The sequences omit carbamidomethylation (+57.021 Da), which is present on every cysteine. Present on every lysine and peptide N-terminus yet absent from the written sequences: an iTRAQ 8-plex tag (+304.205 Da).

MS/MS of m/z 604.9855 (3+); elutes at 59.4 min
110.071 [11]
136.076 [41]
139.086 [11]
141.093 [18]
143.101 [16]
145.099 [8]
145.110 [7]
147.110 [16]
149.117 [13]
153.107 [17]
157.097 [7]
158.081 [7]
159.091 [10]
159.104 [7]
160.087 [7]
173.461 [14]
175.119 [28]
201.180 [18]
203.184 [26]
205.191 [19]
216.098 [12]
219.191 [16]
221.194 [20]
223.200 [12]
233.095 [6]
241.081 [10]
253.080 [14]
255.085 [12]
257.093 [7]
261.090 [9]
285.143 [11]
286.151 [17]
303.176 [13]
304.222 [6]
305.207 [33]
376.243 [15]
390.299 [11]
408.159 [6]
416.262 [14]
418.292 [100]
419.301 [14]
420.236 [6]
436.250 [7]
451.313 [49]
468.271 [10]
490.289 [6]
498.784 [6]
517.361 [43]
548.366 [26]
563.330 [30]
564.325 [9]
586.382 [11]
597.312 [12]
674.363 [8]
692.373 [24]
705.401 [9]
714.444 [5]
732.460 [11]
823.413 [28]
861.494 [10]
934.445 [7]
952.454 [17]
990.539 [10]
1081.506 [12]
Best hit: LVSQEEMEFIQR
Match probability: 99%
Calculated monoisotopic mass: 1811.9394 Da
Intensity explained: 40%
Bond coverage: 10 of 11
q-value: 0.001
Fragment annotation:
| m/z | ion |
|---|---|
| 418.292 | b1 |
| 517.361 | b2 |
| 563.330 | y4 |
| 823.413 | y6 |
| 175.119 | y1 |
| 692.373 | y5 |
| 286.151 | y2-NH3 |
| 952.454 | y7 |
| 416.262 | y3 |
| 303.176 | y2 |
| 1081.506 | y8 |
| 732.460 | b4 |
| 586.382 | b3-H2O |
| 390.299 | a1 |
| 861.494 | b5 |
| 990.539 | b6 |
| 674.363 | y5-H2O |
| 934.445 | y7-H2O |
| 408.159 | int. MEF |
| 714.444 | b4-H2O |

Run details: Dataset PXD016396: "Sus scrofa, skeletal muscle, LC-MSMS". Organism(s): Sus scrofa domesticus. Conditions of this sample: run type: fraction series; strain: Duroc x Landrace x Large White crossbred; material: longissimus dorsi skeletal muscle; multiplexed diets: control (1.31% lysine), lysine deficiency (0.83% lysine), lysine rescue, pooled reference; fraction: 12. Proteolytic enzyme: trypsin. Instrument: Orbitrap Fusion (fragmentation by HCD).